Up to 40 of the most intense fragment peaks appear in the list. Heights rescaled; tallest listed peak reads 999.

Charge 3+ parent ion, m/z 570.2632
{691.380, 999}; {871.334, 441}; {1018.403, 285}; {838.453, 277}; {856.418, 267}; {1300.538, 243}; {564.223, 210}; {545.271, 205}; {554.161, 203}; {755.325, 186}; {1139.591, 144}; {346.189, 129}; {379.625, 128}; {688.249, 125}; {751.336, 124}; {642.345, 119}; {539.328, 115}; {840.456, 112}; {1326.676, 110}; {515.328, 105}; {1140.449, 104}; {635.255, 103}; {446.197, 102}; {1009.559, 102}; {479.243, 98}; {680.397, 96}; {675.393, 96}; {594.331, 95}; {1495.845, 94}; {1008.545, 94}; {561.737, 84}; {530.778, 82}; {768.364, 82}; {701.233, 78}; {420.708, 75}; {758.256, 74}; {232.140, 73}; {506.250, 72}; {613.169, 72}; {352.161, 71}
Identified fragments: 594.331 is y5, 691.380 is y6, 346.189 is y6²⁺, 838.453 is y7, 1008.545 is y9, 554.161 is b4, 701.233 is b5, 758.256 is b6, 379.625 is b6²⁺, 871.334 is b7, 1018.403 is b8, 1300.538 is b11, 545.271 is internal PANYV
Interpretation: C(+119.00)HGHFGLFPANYVK
Confidence: strong
Modifications: cysteinylation on C1
Chemical formula: C78H109N21O19S2
Precursor mass error: +1.6 ppm
Backbone bonds with an ion: 7 of 13
From protein: Hematopoietic lineage cell-specific protein (HCLS1, P14317)
Order taken from the database: C1-H4, A10-N11, Y12-K14

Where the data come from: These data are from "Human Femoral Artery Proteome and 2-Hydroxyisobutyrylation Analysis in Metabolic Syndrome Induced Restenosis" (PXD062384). Species sampled: Homo sapiens. Proteins were cut into peptides with trypsin. MS instrument: timsTOF Pro. Peaks come from MaxQuant's processed lists, in which most multiply charged fragments are given as 1+.